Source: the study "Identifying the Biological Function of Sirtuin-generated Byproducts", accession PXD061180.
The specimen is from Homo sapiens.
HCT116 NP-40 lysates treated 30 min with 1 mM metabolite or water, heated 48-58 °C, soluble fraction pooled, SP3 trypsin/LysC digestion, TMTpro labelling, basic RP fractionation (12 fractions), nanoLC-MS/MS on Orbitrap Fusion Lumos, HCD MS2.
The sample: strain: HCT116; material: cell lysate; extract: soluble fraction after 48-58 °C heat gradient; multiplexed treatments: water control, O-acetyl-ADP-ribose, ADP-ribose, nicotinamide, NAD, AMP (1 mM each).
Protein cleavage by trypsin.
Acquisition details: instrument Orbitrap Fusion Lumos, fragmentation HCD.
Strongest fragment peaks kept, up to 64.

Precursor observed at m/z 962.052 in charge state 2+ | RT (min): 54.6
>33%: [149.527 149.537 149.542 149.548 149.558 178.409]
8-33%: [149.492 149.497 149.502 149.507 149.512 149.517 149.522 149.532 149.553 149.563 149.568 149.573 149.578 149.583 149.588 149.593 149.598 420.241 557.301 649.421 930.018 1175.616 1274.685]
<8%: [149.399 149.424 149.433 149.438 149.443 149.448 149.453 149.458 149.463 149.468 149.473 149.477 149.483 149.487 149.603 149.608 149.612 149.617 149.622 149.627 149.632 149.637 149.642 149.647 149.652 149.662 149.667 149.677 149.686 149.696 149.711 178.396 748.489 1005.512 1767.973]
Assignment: [TMTpro]-DHPFGFVAVPTK[TMTpro]
Confidence in the match: probable, 90%
Could also be: none
Mods: a TMTpro tag on the N-terminus and a TMTpro tag on K12
Molecular formula: C79[13C]14H141N17[15N]4O22
Calculated monoisotopic mass: 1922.0911 Da
Intensity explained: 7%
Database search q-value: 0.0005
Protein's organism: Homo sapiens
Measured neutral mass: 1922.089 Da
Peak annotations: b1 (420.241), b2 (557.301), y3 (649.421), y4 (748.489), b6 (1005.512), b8 (1175.616), b9 (1274.685)